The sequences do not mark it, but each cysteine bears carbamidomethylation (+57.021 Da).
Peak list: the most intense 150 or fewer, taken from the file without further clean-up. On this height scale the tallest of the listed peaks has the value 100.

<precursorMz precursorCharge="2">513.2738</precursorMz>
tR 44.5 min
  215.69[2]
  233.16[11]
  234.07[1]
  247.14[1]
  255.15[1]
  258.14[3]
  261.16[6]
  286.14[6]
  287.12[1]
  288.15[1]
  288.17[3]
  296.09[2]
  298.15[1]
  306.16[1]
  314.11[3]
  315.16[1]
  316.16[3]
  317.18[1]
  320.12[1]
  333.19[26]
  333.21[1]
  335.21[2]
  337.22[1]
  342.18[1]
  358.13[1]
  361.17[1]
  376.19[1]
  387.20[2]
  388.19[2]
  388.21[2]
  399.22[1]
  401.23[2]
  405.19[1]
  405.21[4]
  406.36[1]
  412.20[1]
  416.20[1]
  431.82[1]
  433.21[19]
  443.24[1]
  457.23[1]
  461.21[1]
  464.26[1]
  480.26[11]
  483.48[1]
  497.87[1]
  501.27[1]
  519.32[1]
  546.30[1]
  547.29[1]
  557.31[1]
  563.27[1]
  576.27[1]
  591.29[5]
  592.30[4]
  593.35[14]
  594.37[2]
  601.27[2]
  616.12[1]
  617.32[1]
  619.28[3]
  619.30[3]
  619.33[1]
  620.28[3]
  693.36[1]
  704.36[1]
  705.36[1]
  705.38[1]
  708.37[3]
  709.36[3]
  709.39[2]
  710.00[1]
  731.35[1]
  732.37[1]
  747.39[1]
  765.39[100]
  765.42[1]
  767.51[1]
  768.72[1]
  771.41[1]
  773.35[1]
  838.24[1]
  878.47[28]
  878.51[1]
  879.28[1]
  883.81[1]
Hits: {"FLGDLFWK": "99%"}
Molecular formula: C53H72N10O11
Monoisotopic mass: 1024.5382 Da
Mass error: -5.0 ppm
Matched intensity: 72%
Backbone bonds with an ion: 6 of 7
Species: Caulobacter vibrioides
Fragment assignments: {"233.16": "a2", "261.16": "b2", "286.14": "int. LGD", "316.16": "y2-NH3", "333.19": "y2", "399.22": "int. LGDL", "405.21": "a4", "433.21": "b4", "480.26": "y3", "546.30": "b5", "593.35": "y4", "693.36": "b6", "708.37": "y5", "747.39": "y6-H2O", "765.39": "y6", "878.47": "y7"}

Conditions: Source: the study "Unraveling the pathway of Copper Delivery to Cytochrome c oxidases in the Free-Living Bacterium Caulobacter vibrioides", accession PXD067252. The analysed material came from Caulobacter vibrioides NA1000. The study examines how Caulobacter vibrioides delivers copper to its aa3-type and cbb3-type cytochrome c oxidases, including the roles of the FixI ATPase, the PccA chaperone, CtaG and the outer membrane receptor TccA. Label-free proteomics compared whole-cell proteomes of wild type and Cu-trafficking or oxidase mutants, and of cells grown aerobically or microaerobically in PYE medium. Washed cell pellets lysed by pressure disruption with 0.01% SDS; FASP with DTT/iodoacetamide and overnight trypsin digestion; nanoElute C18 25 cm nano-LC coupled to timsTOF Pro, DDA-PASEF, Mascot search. Experimental condition: strain: NA1000; material: whole cells. The peptides come from proteins digested with trypsin. For these measurements the instrument was timsTOF Pro.